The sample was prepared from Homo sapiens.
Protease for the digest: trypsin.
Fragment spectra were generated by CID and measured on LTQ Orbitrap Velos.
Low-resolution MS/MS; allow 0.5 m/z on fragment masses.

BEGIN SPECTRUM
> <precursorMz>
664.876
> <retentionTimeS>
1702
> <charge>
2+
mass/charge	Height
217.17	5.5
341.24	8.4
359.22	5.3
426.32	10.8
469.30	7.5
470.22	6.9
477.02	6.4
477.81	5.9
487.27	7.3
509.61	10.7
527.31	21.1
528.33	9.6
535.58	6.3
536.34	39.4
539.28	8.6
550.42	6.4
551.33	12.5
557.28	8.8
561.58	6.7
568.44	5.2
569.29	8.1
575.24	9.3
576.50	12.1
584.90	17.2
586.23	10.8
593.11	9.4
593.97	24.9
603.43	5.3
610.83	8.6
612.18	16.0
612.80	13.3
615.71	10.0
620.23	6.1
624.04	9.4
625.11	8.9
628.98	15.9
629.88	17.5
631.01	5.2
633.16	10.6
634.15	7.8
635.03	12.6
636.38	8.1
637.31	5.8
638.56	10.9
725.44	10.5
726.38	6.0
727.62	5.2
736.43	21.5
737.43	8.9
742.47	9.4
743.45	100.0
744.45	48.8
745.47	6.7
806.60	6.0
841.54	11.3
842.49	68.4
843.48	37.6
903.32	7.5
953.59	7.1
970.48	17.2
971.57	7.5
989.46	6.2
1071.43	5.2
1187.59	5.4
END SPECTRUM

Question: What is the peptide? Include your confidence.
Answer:
1. AADTQVSETLK(+4)R(+6) (99%)

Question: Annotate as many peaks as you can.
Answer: 341.24 (b4-H2O), 359.22 (b4), 426.32 (y3), 469.30 (b5-H2O), 487.27 (b5), 527.31 (y4), 528.33 (y4 isotope), 536.34 (y9++), 569.29 (b6-NH3), 584.90 (y10-H2O++), 586.23 (b6), 593.97 (y10++), 725.44 (y6-H2O), 743.45 (y6), 744.45 (y6 isotope), 842.49 (y7), 843.48 (y7 isotope), 903.32 (b9), 953.59 (y8-NH3), 970.48 (y8), 971.57 (y8 isotope)

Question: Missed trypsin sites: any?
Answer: None were missed.